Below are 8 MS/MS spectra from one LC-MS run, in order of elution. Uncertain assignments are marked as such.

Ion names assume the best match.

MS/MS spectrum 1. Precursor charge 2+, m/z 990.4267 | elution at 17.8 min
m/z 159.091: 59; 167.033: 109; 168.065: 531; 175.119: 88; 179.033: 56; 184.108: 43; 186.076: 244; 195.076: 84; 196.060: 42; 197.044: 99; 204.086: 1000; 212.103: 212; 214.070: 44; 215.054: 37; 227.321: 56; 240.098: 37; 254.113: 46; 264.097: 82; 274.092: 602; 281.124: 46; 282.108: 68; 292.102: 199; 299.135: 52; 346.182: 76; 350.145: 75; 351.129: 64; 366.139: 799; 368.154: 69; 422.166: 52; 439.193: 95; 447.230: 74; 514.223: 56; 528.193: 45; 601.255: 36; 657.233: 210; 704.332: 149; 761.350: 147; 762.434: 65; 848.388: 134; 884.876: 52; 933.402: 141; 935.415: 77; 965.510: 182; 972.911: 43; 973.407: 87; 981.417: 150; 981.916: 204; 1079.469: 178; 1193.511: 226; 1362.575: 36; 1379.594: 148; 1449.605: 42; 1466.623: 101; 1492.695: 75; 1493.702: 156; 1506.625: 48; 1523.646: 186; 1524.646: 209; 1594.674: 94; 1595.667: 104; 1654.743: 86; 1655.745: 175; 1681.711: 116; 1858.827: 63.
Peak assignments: {"175.119": "y_1", "346.182": "y_3", "447.230": "y_4", "704.332": "y_7", "761.350": "y_8", "848.388": "y_9", "935.415": "y_10", "1079.469": "y_12", "1193.511": "y_13", "1379.594": "y_14", "1466.623": "y_15", "1523.646": "y_16", "1594.674": "y_17", "1681.711": "y_18", "884.876": "y_19^2", "933.402": "y_20^2", "212.103": "b_2", "299.135": "b_3", "514.223": "b_6", "601.255": "b_7", "1362.575": "y_14-NH3", "1449.605": "y_15-NH3", "1506.625": "y_16-NH3", "195.076": "b_2-NH3", "281.124": "b_3-H2O", "282.108": "b_3-NH3", "368.154": "b_4-H2O", "439.193": "b_5-H2O", "184.108": "a_2", "981.417": "parent-H2O^2", "981.916": "parent-NH3^2", "159.091": "imm(W)", "1524.646": "y_16 iso1", "1595.667": "y_17 iso1"}
Shortlist:
* NPSSAGSWNSGSSGP[+15.9949]GSTGNR [0.70]
* something else [0.30]

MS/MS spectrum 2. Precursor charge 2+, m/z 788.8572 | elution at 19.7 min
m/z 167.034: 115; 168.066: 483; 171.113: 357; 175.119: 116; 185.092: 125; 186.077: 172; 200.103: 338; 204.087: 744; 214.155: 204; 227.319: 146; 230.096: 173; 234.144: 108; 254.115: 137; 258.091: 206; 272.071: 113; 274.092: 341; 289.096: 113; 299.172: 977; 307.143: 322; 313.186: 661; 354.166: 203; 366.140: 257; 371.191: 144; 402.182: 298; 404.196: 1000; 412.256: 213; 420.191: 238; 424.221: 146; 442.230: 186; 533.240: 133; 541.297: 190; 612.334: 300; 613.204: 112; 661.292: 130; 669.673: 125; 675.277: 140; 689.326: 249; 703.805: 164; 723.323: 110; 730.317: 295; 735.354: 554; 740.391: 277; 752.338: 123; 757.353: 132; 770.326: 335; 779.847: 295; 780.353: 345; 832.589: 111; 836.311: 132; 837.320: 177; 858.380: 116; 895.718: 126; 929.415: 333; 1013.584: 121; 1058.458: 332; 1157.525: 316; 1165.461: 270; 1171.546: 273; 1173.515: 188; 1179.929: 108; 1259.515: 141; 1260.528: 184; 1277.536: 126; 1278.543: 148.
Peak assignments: {"307.143": "y_2", "420.191": "y_3", "837.320": "y_6", "1165.461": "y_9", "1278.543": "y_10", "703.805": "y_11^2", "171.113": "b_2", "299.172": "b_3", "412.256": "b_4", "541.297": "b_5", "612.334": "b_6", "740.391": "b_7", "1157.525": "b_10", "402.182": "y_3-H2O", "1260.528": "y_10-H2O", "730.317": "y_12-H2O^2", "779.847": "parent-H2O^2", "313.186": "int. AQL", "371.191": "int. QLE", "442.230": "int. AQLE", "780.353": "parent-H2O^2 iso1"}
Shortlist:
* VAQLEAQC[+57.0215]QEP[+15.9949]C[+57.0215]K [0.35]
* something else [0.65]

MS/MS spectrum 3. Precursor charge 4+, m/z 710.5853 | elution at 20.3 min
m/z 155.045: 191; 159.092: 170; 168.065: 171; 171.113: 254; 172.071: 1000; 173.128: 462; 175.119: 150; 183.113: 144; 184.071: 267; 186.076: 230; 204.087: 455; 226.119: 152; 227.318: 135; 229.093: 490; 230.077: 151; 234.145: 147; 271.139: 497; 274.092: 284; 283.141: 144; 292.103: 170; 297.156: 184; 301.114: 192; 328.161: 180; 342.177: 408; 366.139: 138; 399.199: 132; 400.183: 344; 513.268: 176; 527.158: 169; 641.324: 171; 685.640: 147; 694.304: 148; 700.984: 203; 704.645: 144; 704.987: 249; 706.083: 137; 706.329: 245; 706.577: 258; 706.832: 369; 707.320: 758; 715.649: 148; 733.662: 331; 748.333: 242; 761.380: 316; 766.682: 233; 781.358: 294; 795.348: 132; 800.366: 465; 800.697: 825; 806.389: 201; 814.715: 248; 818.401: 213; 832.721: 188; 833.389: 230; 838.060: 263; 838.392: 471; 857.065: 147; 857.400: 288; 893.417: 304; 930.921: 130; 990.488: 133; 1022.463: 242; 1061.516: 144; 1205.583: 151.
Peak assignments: {"175.119": "y_1", "761.380": "y_6", "990.488": "y_8", "1061.516": "y_9", "800.366": "y_13^2", "930.921": "y_15^2", "685.640": "y_16^3", "704.645": "y_17^3", "733.662": "y_18^3", "766.682": "y_19^3", "833.389": "y_21^3", "857.065": "y_22^3", "172.071": "b_2", "271.139": "b_3", "342.177": "b_4", "155.045": "b_2-NH3", "706.083": "parent-H2O^4", "706.329": "parent-NH3^4", "159.092": "imm(W)", "706.577": "parent-NH3^4 iso1", "706.832": "parent-NH3^4 iso2", "857.400": "y_22^3 iso1"}
Shortlist:
* GNVAVTVSGH[+57.0215]TC[+57.0215]QHWSAQTPHTHNR [0.60]
* GNVAVTVSGHTC[+57.0215]QH[+57.0215]WSAQTPHTHNR [0.05]
* something else [0.35]
Too few site-determining ions to place the modification firmly.

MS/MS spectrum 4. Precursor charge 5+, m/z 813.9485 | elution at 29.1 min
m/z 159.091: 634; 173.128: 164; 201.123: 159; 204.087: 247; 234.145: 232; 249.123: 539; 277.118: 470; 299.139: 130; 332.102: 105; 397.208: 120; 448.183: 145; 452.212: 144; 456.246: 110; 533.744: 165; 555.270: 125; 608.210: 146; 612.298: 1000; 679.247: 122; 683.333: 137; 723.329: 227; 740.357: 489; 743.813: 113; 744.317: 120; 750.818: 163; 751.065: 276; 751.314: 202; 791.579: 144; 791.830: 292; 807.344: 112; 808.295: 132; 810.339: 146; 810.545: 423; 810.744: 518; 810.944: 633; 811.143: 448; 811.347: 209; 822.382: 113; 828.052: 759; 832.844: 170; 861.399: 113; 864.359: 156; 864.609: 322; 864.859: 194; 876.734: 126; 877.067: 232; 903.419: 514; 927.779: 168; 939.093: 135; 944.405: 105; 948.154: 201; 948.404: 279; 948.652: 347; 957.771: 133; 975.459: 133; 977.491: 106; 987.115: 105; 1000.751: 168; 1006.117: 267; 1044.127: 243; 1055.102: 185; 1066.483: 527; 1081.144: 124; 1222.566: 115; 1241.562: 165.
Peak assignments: {"234.145": "y_2", "397.208": "y_3", "612.298": "y_6", "740.357": "y_7", "903.419": "y_8", "452.212": "y_8^2", "1066.483": "y_9", "533.744": "y_9^2", "1222.566": "y_11", "876.734": "y_22^3", "957.771": "y_24^3", "1044.127": "y_27^3", "277.118": "b_2", "448.183": "b_4", "608.210": "b_5", "679.247": "b_6", "808.295": "b_7", "1000.751": "b_26^3", "1055.102": "b_27^3", "723.329": "y_7-NH3", "249.123": "a_2", "810.339": "parent-H2O^5", "810.545": "parent-NH3^5", "332.102": "int. GNC[+57.0215]", "159.091": "imm(W)", "810.744": "parent-NH3^5 iso1", "810.944": "parent-NH3^5 iso2", "811.143": "parent-NH3^5 iso3", "877.067": "y_22^3 iso1"}
Shortlist:
* FEGNC[+57.0215]AEQDGSGWWMNKC[+57.0215]H[+57.0215]AGHLNGVYYQGGTYSK [0.25]
* FEGNC[+57.0215]AEQDGSGWWMNKC[+57.0215]HAGH[+57.0215]LNGVYYQGGTYSK [0.20]
* FEGNC[+57.0215]AEQDGSGWWMNK[+57.0215]C[+57.0215]HAGHLNGVYYQGGTYSK [0.15]
* FEGNC[+57.0215]AEQDGSGWWM[+57.0215]NKC[+57.0215]HAGHLNGVYYQGGTYSK [0.05]
* something else [0.35]
Too few site-determining ions to place the modification firmly.

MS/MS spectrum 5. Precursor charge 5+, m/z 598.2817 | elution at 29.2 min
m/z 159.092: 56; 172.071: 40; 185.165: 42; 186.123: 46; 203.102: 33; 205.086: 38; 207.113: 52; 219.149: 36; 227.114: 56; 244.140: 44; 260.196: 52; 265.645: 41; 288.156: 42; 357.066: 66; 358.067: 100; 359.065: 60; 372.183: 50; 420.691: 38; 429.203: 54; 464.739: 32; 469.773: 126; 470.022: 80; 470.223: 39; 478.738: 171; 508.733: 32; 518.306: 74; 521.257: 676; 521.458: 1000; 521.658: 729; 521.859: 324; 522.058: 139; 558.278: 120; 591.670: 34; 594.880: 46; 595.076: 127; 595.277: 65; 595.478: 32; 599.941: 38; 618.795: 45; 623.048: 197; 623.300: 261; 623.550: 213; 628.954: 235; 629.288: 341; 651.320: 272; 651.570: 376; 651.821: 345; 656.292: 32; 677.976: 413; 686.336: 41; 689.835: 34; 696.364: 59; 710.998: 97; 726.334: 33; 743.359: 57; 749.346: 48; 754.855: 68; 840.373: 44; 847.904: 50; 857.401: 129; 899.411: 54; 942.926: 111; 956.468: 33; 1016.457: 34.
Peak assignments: {"754.855": "y_12^2", "847.904": "y_14^2", "899.411": "y_15^2", "599.941": "y_15^3", "942.926": "y_16^2", "628.954": "y_16^3", "1016.457": "y_17^2", "677.976": "y_17^3", "710.998": "y_18^3", "244.140": "b_2", "558.278": "b_4", "686.336": "b_5", "743.359": "b_6", "372.183": "b_6^2", "857.401": "b_7", "429.203": "b_7^2", "956.468": "b_8", "478.738": "b_8^2", "227.114": "b_2-NH3", "726.334": "b_6-NH3", "840.373": "b_7-NH3", "420.691": "b_7-NH3^2", "470.223": "b_8-NH3^2", "594.880": "parent-NH3^5", "159.092": "imm(W)", "595.076": "parent-NH3^5 iso1", "595.277": "parent-NH3^5 iso2", "595.478": "parent-NH3^5 iso3", "629.288": "y_16^3 iso1"}
Shortlist:
* SRWQQGNVFSCSVMHEALHNHYTQK [0.90]
Molecular formula: C129H191N41O38S2
Error: +0.2 ppm
Matched intensity: 32%
Bonds covered: 10 of 24

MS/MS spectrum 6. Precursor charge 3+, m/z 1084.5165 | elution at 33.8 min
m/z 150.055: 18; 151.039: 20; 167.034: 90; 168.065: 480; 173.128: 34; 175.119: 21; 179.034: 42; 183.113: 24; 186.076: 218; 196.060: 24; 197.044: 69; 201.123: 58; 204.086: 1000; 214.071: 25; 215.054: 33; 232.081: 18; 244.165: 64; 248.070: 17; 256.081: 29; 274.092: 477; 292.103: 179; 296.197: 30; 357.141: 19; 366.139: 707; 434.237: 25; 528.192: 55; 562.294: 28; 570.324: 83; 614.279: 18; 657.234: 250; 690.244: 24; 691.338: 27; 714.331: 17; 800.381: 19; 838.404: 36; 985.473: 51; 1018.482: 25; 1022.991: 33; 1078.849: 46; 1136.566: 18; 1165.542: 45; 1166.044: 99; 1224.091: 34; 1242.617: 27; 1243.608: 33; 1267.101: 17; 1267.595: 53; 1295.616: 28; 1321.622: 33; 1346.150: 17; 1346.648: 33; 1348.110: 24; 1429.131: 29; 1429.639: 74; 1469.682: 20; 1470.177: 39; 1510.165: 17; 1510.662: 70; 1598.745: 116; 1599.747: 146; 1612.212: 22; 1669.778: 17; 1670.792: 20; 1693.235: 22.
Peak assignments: {"244.165": "y_2", "570.324": "y_6", "1022.991": "y_18^2", "1136.566": "y_20^2", "1267.101": "y_23^2", "1295.616": "y_24^2", "1346.150": "y_25^2", "1469.682": "y_27^2", "201.123": "b_2", "985.473": "y_17-H2O^2", "183.113": "b_2-H2O", "296.197": "b_3-H2O", "173.128": "a_2", "1078.849": "parent-NH3^3", "1346.648": "y_25^2 iso1", "1470.177": "y_27^2 iso1"}
Shortlist:
* VTISC[+57.0215]TGSSSNIGAGYDVH[+57.0215]WYQQLPGTAPK [0.35]
* something else [0.65]

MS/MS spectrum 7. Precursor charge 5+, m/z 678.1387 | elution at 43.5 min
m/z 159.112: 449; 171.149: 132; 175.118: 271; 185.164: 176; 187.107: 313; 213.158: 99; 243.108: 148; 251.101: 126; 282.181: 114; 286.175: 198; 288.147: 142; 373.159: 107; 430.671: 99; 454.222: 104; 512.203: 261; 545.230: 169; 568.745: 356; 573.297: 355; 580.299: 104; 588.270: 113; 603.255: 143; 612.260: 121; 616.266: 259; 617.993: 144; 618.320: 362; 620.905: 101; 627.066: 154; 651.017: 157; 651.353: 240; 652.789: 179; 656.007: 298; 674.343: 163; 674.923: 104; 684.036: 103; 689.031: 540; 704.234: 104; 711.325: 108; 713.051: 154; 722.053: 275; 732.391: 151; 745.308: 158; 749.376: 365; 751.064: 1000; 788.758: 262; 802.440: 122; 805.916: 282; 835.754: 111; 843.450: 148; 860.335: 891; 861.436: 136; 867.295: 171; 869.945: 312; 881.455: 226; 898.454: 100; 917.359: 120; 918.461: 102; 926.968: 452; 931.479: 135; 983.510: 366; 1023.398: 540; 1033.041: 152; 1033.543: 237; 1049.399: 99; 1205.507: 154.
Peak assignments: {"175.118": "y_1", "573.297": "y_5", "674.343": "y_6", "802.440": "y_7", "931.479": "y_8", "749.376": "y_12^2", "805.916": "y_13^2", "869.945": "y_14^2", "580.299": "y_14^3", "926.968": "y_15^2", "618.320": "y_15^3", "983.510": "y_16^2", "656.007": "y_16^3", "1033.041": "y_17^2", "689.031": "y_17^3", "722.053": "y_18^3", "751.064": "y_19^3", "788.758": "y_20^3", "881.455": "y_22^3", "288.147": "b_2", "545.230": "b_4", "616.266": "b_5", "745.308": "b_6", "373.159": "b_6^2", "860.335": "b_7", "430.671": "b_7^2", "1023.398": "b_8", "512.203": "b_8^2", "568.745": "b_9^2", "612.260": "b_10^2", "711.325": "b_12^2", "861.436": "y_14-NH3^2", "918.461": "y_15-NH3^2", "1205.507": "b_10-H2O", "603.255": "b_10-H2O^2", "652.789": "b_11-H2O^2", "588.270": "a_5", "159.112": "int. SV-CO", "185.164": "int. VL-CO", "187.107": "int. SV", "213.158": "int. VL", "243.108": "int. NQ", "286.175": "int. SVV", "1033.543": "y_17^2 iso1"}
Shortlist:
* RMPC[+57.0215]AEDYLSVVLNQLC[+57.0215]VLH[+57.0215]EKTPVSDR [0.70]
* something else [0.30]

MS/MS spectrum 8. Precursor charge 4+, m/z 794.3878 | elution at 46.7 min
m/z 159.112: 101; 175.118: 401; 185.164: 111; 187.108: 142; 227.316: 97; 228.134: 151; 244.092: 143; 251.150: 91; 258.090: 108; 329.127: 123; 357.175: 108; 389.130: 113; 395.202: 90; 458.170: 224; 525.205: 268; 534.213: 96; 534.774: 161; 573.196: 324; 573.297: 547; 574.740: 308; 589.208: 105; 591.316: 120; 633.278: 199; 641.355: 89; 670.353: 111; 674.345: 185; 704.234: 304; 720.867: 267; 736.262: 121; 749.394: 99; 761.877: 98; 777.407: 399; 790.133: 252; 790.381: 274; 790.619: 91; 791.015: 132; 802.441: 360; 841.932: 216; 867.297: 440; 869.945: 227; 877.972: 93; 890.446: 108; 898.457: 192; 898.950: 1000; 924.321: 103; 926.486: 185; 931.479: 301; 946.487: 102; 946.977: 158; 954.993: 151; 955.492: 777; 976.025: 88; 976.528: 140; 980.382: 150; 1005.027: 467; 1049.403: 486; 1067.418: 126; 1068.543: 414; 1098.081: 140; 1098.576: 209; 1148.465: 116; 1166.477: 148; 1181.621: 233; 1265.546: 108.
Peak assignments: {"175.118": "y_1", "573.297": "y_5", "674.345": "y_6", "802.441": "y_7", "931.479": "y_8", "1068.543": "y_9", "534.774": "y_9^2", "1181.621": "y_10", "591.316": "y_10^2", "720.867": "y_12^2", "777.407": "y_13^2", "841.932": "y_14^2", "898.950": "y_15^2", "955.492": "y_16^2", "1005.027": "y_17^2", "670.353": "y_17^3", "1098.081": "y_19^2", "389.130": "b_3", "589.208": "b_5", "704.234": "b_6", "867.297": "b_7", "980.382": "b_8", "1067.418": "b_9", "1166.477": "b_10", "1265.546": "b_11", "890.446": "y_15-NH3^2", "946.487": "y_16-H2O^2", "946.977": "y_16-NH3^2", "1049.403": "b_9-H2O", "1148.465": "b_10-H2O", "790.133": "parent-NH3^4", "159.112": "int. SV-CO", "187.108": "int. SV", "228.134": "int. LN", "244.092": "int. NQ[+0.9840]", "251.150": "int. LH", "258.090": "int. PC[+57.0215]", "329.127": "int. PC[+57.0215]A", "357.175": "int. LNQ[+0.9840]", "395.202": "int. HEK", "458.170": "int. PC[+57.0215]AE", "573.196": "int. PC[+57.0215]AED", "736.262": "int. PC[+57.0215]AEDY", "790.381": "parent-NH3^4 iso1", "1098.576": "y_19^2 iso1"}
Shortlist:
* MPC[+57.0215]AEDYLSVVLNQ[+0.9840]LC[+57.0215]VLHEKTPVSDR [0.55]
* MPC[+57.0215]AEDYLSVVLN[+0.9840]QLC[+57.0215]VLHEKTPVSDR [0.30]
* PMC[+57.0215]AEDYLSVVLNQ[+0.9840]LC[+57.0215]VLHEKTPVSDR [0.10]

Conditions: Conditions of this sample: material: plasma. The peptides come from proteins digested with trypsin. The method of fragmentation was HCD.